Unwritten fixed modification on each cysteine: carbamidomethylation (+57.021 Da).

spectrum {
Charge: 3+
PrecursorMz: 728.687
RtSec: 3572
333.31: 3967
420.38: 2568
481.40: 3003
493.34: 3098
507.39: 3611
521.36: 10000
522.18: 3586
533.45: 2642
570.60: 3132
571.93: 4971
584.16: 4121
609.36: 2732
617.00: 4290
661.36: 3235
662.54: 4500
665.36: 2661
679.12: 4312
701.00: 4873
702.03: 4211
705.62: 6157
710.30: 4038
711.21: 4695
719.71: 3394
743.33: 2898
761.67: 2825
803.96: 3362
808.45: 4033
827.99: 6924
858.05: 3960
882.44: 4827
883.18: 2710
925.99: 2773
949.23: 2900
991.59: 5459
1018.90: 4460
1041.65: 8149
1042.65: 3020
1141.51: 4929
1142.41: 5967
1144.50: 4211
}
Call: TTFGYEEWEGPLIQISGEK
Confidence in the match: confident, 99%
Modifications: none
Theoretical neutral mass: 2183.0423 Da
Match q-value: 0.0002
Measured neutral mass: 2183.039 Da
Order not fixed by the main ion series: F3-E6, W8-E9, G10-I13, G17-K19
Identified fragments:
333.31,y(3)
420.38,y(4)
521.36,y(10) 2+
533.45,y(5)
661.36,y(6)
679.12,y(12) 2+
743.33,y(13) 2+
883.18,b(15) 2+
991.59,y(17) 2+
1041.65,y(10)
1042.65,y(10) M+1

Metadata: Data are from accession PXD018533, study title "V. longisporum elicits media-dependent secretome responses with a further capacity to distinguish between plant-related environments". Taxonomy: Verticillium longisporum. Sample conditions: strain: Vl43; material: culture supernatant (exoproteome); medium: simulated xylem medium; time: 4 days in test medium after 4 days pre-culture. Digestion was done with trypsin. Instrument: LTQ Orbitrap Velos, CID. The fragment scans are low resolution (about ±0.5 m/z).